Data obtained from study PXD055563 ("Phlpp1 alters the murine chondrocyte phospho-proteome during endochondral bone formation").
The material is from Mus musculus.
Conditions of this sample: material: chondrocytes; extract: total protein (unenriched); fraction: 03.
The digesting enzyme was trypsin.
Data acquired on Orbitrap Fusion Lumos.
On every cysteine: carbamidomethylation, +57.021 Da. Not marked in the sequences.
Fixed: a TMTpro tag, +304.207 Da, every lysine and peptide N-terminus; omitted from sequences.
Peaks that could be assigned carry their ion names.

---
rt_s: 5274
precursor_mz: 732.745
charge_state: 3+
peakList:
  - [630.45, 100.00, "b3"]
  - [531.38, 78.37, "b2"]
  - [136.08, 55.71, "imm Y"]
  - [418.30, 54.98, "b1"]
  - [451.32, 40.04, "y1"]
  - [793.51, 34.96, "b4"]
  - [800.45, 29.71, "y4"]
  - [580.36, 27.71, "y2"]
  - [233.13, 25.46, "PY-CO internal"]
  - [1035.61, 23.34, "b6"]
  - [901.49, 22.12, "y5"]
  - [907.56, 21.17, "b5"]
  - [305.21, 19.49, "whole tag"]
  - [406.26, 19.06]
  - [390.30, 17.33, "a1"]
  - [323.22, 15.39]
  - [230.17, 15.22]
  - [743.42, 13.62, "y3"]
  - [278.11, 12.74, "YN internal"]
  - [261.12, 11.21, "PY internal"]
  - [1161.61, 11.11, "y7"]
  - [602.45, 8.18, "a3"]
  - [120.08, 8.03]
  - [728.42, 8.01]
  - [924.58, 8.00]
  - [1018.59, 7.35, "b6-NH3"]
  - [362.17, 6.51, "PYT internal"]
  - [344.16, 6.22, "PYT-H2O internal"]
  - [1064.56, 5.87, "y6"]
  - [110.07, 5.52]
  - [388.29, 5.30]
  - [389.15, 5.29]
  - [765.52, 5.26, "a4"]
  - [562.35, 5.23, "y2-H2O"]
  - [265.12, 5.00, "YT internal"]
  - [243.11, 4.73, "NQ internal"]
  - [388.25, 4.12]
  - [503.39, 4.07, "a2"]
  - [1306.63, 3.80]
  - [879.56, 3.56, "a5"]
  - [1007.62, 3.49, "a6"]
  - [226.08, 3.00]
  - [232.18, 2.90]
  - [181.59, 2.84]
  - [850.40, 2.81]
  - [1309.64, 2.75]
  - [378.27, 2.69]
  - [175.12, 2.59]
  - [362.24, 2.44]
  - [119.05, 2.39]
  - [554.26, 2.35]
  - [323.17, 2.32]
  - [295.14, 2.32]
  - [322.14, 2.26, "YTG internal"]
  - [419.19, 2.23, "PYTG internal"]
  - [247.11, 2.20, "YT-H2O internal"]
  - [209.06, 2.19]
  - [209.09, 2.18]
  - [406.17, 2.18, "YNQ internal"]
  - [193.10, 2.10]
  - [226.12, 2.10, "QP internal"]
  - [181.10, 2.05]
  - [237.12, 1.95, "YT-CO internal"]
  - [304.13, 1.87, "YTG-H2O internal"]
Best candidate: IIVYNQPYTGYEK (confidence 99%)
Elemental formula: C91[13C]14H160N18[15N]4O28 | Theoretical neutral mass: 2195.2124 Da | Share of listed intensity explained: 83% | Bond coverage: 12 of 12 | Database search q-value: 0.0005 | From protein: Carboxypeptidase Q (Cpq, Q9WVJ3) | Location: 168-180 | Measured neutral mass: 2195.213 Da